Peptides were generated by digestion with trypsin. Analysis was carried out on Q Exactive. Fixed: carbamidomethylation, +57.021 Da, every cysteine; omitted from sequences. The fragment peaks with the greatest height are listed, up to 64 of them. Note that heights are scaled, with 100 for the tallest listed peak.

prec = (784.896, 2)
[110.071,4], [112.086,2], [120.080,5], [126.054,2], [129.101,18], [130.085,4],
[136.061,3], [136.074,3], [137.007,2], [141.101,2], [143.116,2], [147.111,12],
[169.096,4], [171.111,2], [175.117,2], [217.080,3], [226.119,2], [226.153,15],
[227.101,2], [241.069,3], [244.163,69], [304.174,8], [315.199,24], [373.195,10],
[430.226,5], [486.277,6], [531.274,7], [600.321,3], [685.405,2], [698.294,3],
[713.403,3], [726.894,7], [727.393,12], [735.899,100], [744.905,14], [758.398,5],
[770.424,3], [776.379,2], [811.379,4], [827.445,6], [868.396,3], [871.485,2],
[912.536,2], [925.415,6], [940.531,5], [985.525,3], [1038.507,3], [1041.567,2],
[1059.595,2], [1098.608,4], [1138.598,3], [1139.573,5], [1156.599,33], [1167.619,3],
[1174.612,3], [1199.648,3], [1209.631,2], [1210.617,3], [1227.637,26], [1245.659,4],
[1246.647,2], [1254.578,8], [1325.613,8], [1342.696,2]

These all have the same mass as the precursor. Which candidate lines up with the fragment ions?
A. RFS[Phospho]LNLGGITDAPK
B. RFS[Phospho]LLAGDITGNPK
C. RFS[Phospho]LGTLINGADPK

A, which is RFS[Phospho]LNLGGITDAPK. Matched b and y ions by option: 17 for A, 6 for B and 9 for C.

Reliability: 99%
Peaks accounted for: {"R-NH3 immonium": 112.09, "F immonium": 120.08, "y1-H2O": 129.10, "y1-NH3": 130.09, "AP-CO internal": 141.10, "LG-CO internal": 143.12, "y1": 147.11, "AP internal": 169.10, "LG internal": 171.11, "TD internal": 217.08, "y2-H2O": 226.15, "y2": 244.16, "b2": 304.17, "y3": 315.20, "b3-H3PO4": 373.20, "y4": 430.23, "b4-H3PO4": 486.28, "y5": 531.27, "b5-H3PO4": 600.32, "b5": 698.29, "b6-H3PO4": 713.40, "prec-H3PO4++": 735.90, "y8": 758.40, "b7-H3PO4": 770.42, "prec-NH3++": 776.38, "b6": 811.38, "b8-H3PO4": 827.45, "b7": 868.40, "y9": 871.49, "b8": 925.42, "b9-H3PO4": 940.53, "y10": 985.53, "b9": 1038.51, "b10-H3PO4": 1041.57, "y11": 1098.61, "b11-H3PO4": 1156.60, "y12-H3PO4": 1167.62, "b12-H3PO4": 1227.64, "b11": 1254.58, "b12": 1325.61}